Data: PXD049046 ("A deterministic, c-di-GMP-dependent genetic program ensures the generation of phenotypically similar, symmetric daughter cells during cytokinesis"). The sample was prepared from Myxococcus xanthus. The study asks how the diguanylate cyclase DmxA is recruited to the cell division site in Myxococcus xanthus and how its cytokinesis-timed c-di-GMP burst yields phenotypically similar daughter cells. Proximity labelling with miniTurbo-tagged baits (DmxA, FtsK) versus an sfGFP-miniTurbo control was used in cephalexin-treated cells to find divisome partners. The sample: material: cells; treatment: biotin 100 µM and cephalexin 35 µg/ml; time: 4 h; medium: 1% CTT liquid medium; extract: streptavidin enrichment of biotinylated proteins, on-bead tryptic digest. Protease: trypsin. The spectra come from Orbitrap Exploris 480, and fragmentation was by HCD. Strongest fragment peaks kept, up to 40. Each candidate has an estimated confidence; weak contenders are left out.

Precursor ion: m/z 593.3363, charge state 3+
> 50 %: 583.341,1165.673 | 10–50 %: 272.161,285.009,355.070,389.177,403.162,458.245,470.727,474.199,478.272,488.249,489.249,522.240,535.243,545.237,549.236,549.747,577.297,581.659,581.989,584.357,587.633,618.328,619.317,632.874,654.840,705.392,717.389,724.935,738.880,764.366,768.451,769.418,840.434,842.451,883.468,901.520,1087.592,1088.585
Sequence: NQSALVPILHKPFEGK - very strong
Modifications: none | Calculated monoisotopic mass: 1776.9887 Da | Explained intensity: 38% | Backbone bonds with an ion: 8 of 15
Fragment assignments: 272.161 = internal-SAL; 478.272 = y8++; 577.297 = y5; 583.341 = y10++; 632.874 = y11++; 705.392 = y6; 724.935 = y13++; 768.451 = y14++; 842.451 = y7; 1165.673 = y10